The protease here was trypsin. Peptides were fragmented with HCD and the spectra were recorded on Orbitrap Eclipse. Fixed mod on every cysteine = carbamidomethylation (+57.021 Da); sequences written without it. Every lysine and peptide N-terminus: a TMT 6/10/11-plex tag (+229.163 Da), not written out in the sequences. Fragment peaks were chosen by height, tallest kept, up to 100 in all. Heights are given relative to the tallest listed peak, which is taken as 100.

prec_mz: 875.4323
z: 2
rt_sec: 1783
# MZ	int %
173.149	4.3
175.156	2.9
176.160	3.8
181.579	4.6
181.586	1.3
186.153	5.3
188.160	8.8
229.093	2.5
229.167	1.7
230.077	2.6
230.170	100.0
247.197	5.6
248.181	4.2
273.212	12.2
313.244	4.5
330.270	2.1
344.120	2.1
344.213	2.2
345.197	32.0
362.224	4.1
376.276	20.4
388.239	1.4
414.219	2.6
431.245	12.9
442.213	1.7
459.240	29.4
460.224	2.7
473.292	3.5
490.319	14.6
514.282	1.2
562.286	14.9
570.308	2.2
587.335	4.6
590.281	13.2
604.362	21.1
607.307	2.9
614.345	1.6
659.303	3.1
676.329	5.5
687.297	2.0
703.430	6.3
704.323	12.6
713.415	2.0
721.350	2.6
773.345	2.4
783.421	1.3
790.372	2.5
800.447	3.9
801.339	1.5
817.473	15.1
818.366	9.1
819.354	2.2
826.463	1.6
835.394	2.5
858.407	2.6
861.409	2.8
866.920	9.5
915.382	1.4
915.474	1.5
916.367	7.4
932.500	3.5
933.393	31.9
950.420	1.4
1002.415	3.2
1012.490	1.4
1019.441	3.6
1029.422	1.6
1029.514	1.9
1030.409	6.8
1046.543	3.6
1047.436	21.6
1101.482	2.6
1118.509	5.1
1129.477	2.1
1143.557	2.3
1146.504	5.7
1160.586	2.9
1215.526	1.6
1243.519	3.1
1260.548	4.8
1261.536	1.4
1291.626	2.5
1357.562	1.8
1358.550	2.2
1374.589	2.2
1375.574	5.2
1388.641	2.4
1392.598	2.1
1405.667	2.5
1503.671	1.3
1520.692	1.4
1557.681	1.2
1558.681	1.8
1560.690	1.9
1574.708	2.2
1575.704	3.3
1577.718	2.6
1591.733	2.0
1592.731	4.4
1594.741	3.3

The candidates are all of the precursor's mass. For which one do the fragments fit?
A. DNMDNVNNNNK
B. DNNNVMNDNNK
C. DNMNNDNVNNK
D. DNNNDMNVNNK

C, that is, DNMNNDNVNNK. In terms of matched b and y ions, the counts are 13 for A, 10 for B, 20 for C and 14 for D.

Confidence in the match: 0.99
Assigned peaks: 229.093 = int(NN) | 230.077 = int(ND) | 230.170 = intact tag | 344.120 = int(NND) | 345.197 = b1+ | 376.276 = y1+ | 431.245 = a2+ | 442.213 = b2-NH3+ | 459.240 = b2+ | 473.292 = y2-NH3+ | 490.319 = y2+ | 562.286 = a3+ | 587.335 = y3-NH3+ | 590.281 = b3+ | 604.362 = y3+ | 676.329 = a4+ | 687.297 = b4-NH3+ | 703.430 = y4+ | 704.323 = b4+ | 790.372 = a5+ | 800.447 = y5-NH3+ | 801.339 = b5-NH3+ | 817.473 = y5+ | 818.366 = b5+ | 866.920 = parent-NH3++ | 915.382 = b6-H2O+ | 915.474 = y6-NH3+ | 916.367 = b6-NH3+ | 932.500 = y6+ | 933.393 = b6+ | 1019.441 = a7+ | 1029.422 = b7-H2O+ | 1029.514 = y7-NH3+ | 1030.409 = b7-NH3+ | 1046.543 = y7+ | 1047.436 = b7+ | 1118.509 = a8+ | 1129.477 = b8-NH3+ | 1143.557 = y8-NH3+ | 1146.504 = b8+ | 1160.586 = y8+ | 1243.519 = b9-NH3+ | 1260.548 = b9+ | 1291.626 = y9+ | 1357.562 = b10-NH3+ | 1374.589 = b10+ | 1388.641 = y10-NH3+ | 1405.667 = y10+